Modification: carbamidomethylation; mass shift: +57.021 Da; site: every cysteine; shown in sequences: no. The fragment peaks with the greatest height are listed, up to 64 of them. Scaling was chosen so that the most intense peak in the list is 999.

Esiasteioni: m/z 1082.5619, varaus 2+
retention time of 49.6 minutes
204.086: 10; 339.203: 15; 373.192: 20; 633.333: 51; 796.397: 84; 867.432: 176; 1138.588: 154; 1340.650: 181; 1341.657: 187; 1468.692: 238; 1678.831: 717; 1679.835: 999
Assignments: 339.203 internal PLQ; 373.192 internal AIGM; 633.333 y7+; 796.397 y8+; 867.432 y9+; 1138.588 y12+; 1340.650 y14+; 1341.657 y14+ isotope; 1468.692 y15+; 1678.831 y17+; 1679.835 y17+ isotope
Matches:
1) IAIGMPLQSDATVAYGASSVGR - 0.90
Theoretical neutral mass: 2163.0994 Da
Precursor error: +4.5 ppm
Intensity explained: 100%
Bonds covered: 7 of 21
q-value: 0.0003
Source protein: Endolytic murein transglycosylase (mltG, A0AAI8ZI32)
Protein's organism: Clavibacter nebraskensis
Residues the ladder does not order: I1-M5, P6-L7, S9-D10, A11-V13, G16-R22

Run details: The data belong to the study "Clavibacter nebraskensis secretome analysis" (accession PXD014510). organism=Clavibacter nebraskensis NCPPB 2581. Sample details: material: bacterial secretome; strain: DOAB232 (weakly aggressive); medium: tomato xylem sap (non-host). Proteins were proteolysed with trypsin. Instrument used: Q Exactive.